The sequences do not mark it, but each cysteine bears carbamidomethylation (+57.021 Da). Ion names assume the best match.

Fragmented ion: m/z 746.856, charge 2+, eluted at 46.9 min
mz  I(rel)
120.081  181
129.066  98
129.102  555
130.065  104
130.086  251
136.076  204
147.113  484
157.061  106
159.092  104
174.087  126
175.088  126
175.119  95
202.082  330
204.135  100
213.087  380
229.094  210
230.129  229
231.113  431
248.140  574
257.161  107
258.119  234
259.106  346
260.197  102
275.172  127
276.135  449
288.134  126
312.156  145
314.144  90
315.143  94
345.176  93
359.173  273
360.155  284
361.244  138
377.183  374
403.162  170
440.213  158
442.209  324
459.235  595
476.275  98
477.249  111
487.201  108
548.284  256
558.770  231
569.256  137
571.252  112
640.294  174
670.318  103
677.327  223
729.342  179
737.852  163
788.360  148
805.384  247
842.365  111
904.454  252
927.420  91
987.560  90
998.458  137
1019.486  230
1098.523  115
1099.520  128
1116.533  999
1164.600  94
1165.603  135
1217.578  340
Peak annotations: 120.08 is imm. F, 129.10 is y1-H2O, 130.09 is y1-NH3, 147.11 is y1, 159.09 is imm. W, 213.09 is int(PD), 248.14 is a2, 257.16 is y2-H2O, 259.11 is b2-NH3, 275.17 is y2, 276.14 is b2, 312.16 is int(PDV), 359.17 is b3-H2O, 360.16 is b3-NH3, 377.18 is b3, 403.16 is int(EAW[+15.9949]), 440.21 is int(PDVQ), 459.24 is y3-H2O, 477.25 is y3, 548.28 is y4, 558.77 is y9++, 569.26 is int(PDVQE), 571.25 is b5-H2O, 640.29 is int(PDVQEA), 670.32 is b6-H2O, 677.33 is y5, 737.85 is parent-H2O++, 788.36 is y6-NH3, 805.38 is y6, 904.45 is y7, 927.42 is b8-H2O, 998.46 is b9-H2O, 1019.49 is y8, 1098.52 is y9-H2O, 1099.52 is y9-H2O isotope, 1116.53 is y9, 1217.58 is y10
Candidate: QFTPDVQEAW[+15.9949]QK (0.90)
Modifications: oxidation on W10
Monoisotopic mass: 1491.6994 Da
Matched intensity: 70%
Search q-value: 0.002
Neutral mass: 1491.697 Da
Stretches of unproven order: Q1-F2

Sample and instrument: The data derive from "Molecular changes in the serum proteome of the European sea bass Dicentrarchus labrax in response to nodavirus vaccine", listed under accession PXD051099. Organism of origin: Dicentrarchus labrax. Sample conditions: material: blood serum. Digestion was done with trypsin. MS instrument: Orbitrap Exploris 480.